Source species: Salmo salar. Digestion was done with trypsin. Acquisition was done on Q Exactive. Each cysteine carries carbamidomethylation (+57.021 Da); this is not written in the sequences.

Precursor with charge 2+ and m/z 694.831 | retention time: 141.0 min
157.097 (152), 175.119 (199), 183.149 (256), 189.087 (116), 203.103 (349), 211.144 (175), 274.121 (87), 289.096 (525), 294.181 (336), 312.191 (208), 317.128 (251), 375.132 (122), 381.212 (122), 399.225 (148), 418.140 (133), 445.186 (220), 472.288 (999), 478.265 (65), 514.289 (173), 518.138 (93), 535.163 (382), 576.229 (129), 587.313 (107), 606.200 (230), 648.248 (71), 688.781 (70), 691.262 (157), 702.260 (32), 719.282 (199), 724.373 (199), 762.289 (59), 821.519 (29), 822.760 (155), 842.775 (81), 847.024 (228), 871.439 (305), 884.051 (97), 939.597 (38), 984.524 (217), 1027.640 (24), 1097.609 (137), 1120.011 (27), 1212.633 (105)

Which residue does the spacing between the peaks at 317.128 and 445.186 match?
The separation is 128.058, consistent with glutamine (Q) at residue mass 128.059.

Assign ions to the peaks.
203.103 (y2) | 514.289 (y5) | 157.097 (b1) | 317.128 (b2) | 445.186 (b3) | 576.229 (b4) | 691.262 (b5) | 762.289 (b6) | 399.225 (y4-H2O) | 294.181 (internal-PIT-H2O) | 312.191 (internal-PIT) | 375.132 (internal-QMD) | 535.163 (internal-CQMD)

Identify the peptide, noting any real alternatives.
- [Carbamyl]-ICQMDAIPITSP, probability 0.90